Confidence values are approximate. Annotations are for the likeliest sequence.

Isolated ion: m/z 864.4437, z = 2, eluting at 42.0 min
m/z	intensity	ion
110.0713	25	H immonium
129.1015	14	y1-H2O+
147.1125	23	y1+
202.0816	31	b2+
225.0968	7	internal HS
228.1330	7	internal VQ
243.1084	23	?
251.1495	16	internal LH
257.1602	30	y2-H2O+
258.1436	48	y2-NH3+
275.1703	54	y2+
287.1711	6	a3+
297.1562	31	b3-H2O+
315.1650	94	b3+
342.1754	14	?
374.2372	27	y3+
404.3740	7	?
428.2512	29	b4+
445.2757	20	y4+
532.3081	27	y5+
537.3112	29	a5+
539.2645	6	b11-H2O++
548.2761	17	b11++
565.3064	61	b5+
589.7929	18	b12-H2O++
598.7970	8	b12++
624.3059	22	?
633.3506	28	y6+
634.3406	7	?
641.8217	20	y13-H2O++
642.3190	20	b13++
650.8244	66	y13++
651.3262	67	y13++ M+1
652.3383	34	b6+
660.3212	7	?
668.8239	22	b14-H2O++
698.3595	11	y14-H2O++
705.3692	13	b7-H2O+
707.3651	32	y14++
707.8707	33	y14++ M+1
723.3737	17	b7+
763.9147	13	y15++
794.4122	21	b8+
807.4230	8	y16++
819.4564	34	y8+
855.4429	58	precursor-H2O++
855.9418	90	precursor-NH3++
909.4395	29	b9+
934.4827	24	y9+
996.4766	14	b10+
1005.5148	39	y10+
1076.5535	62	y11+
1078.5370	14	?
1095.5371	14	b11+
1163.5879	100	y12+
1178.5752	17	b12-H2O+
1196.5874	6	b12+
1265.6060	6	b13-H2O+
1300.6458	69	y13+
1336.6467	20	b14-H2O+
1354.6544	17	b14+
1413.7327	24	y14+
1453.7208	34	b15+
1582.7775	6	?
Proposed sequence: NSILHSAADSVTSAVQK
Estimated probability: 0.99
Calculated mass: 1726.8850 Da; Precursor mass error: -7.0 ppm; Protein: Syntaxin-binding protein 6 (STXBP6, Q8NFX7); Organism: Homo sapiens

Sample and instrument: The sample was obtained from Homo sapiens. The method of fragmentation was HCD.